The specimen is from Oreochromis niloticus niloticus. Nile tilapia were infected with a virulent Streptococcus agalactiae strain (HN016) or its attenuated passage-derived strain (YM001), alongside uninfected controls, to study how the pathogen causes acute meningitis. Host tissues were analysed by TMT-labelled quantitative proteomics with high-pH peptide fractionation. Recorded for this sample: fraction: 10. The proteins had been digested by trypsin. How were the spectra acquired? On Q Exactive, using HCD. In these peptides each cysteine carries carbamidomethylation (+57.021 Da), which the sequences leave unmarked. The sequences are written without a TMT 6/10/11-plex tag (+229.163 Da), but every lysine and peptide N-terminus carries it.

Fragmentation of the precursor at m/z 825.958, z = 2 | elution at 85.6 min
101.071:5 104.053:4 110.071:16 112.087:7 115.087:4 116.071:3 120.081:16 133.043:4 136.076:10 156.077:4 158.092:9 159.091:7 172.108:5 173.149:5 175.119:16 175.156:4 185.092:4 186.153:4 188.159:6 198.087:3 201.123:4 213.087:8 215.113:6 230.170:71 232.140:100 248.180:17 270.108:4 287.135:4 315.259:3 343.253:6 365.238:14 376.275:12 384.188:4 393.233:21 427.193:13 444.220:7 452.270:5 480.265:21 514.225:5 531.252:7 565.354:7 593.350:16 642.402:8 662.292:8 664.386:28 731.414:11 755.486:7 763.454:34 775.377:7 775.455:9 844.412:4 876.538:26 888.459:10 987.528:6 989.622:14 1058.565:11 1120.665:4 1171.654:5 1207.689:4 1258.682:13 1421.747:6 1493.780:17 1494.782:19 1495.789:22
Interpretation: YSLAVLLMSPDGR
Reliability: firm
Modified residues: only the fixed ones | Formula: C71[13C]4H124N17[15N]O21S | Calculated monoisotopic mass: 1649.9014 Da | Intensity explained: 69% | Cleavages seen: 11 of 12 | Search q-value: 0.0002 | Neutral mass: 1649.901 Da | Order not shown by the fragments: P10-D11
Ion assignments: 232.140 = y2, 230.170 = cleaved tag, 763.454 = b5, 664.386 = b4, 876.538 = b6, 393.233 = b1, 480.265 = b2, 175.119 = y1, 593.350 = b3, 989.622 = b7, 365.238 = a1, 1258.682 = y12, 427.193 = y4-NH3, 1058.565 = y10, 888.459 = y8, 136.076 = immonium Y, 158.092 = y1-NH3, 662.292 = y6, 213.087 = int. PD, 112.087 = immonium R-NH3, 531.252 = y5, 444.220 = y4, 565.354 = a3, 775.377 = y7, 215.113 = y2-NH3, 987.528 = y9, 452.270 = a2, 1171.654 = y11, 514.225 = y5-NH3, 104.053 = immonium M, 1120.665 = b8, 201.123 = int. SL, 270.108 = int. PDG, 1207.689 = b9, 185.092 = int. SP